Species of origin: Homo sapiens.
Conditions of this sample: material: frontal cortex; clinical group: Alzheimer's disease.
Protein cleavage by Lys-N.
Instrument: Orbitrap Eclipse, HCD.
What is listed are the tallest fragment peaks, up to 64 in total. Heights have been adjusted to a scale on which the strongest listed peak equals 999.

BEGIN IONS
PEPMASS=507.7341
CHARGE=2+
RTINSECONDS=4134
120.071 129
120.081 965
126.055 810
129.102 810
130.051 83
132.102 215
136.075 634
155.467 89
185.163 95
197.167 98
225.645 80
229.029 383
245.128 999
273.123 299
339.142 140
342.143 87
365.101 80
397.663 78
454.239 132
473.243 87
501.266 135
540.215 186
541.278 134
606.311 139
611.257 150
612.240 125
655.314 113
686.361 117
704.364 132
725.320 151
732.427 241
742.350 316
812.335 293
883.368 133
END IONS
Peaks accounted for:
132.10 → y1 +L
454.24 → y4 +HNA
541.28 → y5 +S
655.31 → y6 +N
742.35 → y7 +S
126.06 → b1 +(fo)-P
273.12 → b2 +F
812.34 → b7
883.37 → b8 +A
725.32 → y7-NH3
342.14 → b3-H2O
397.66 → b7-H2O²⁺
245.13 → a2
339.14 → NSH internal
120.08 → F immonium
Leading candidate: (fo)-PFSNSHNAL, probability 0.80 / other, probability 0.20